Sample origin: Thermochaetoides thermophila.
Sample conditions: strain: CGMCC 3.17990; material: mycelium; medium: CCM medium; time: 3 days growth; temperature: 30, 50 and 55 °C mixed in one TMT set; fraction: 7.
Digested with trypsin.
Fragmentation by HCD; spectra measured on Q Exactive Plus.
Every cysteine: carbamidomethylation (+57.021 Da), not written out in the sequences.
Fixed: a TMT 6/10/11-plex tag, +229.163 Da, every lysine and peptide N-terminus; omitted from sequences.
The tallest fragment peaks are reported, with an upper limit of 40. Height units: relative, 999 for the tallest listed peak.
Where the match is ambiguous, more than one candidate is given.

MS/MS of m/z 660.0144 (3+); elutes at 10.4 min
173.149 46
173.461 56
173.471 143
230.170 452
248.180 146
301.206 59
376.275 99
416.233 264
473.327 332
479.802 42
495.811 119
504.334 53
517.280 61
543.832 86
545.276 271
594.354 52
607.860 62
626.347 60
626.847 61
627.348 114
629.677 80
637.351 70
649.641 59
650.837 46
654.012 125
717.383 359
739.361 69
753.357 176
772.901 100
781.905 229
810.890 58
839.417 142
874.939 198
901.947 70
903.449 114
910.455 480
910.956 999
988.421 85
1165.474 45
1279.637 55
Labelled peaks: 376.275 is y1, 473.327 is y2, 495.811 is y4 2+, 717.383 is y8 2+, 781.905 is y9 2+, 839.417 is y10 2+, 301.206 is b1, 416.233 is b2, 545.276 is b3, 988.421 is b7, 753.357 is b9 2+, 772.901 is y9-H2O 2+, 517.280 is a3, 654.012 is precursor-H2O 3+, 230.170 is whole tag
First choice: ADEPCGECKPK
Chance of being right: 99%
Mods: only the fixed ones
Theoretical neutral mass: 1977.0268 Da
Error: -2.8 ppm
Matched intensity: 47%
From protein: Uncharacterized protein (CTHT_0019830, G0S365)
Protein's organism: Chaetomium thermophilum
Neutral mass: 1977.021 Da
Order taken from the database: P4-E7, C8-K9